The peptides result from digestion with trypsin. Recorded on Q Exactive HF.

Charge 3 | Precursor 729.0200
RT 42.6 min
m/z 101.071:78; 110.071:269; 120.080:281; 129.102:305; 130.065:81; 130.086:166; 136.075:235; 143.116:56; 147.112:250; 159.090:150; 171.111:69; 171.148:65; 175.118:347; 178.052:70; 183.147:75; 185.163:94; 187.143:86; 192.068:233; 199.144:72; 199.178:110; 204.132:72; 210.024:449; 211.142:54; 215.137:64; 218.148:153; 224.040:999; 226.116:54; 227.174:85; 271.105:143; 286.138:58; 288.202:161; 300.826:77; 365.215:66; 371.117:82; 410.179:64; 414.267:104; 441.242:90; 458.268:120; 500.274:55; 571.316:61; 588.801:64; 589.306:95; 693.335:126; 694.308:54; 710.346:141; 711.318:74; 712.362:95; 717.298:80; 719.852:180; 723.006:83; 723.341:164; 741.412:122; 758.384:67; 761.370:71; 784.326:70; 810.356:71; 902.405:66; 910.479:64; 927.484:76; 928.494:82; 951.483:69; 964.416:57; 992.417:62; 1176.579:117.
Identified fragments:
a1: 101.071
imm(H): 110.071
imm(F): 120.080
y1-H2O: 129.102
y1-NH3: 130.086
imm(Y): 136.075
y1: 147.112
imm(W): 159.090
y2: 218.148
y3: 365.215
b4-NH3: 371.117
y10++: 588.801
b13-NH3++: 717.298
parent-H2O+++: 723.006
parent-NH3+++: 723.341
y13++: 761.370
b7-NH3: 784.326
b16-NH3++: 902.405
y8: 951.483
b9-NH3: 992.417
Leading candidate: QGSDYLHAHPQDTWLAFAK
Estimated confidence: high
Mods: none; Chemical formula: C100H141N27O29; Calculated monoisotopic mass: 2184.0389 Da; Precursor error: -0.3 ppm; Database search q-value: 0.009; Measured neutral mass: 2184.038 Da; Order taken from the database: Q1-L6, H7-H9, P10-Q11, D12-A16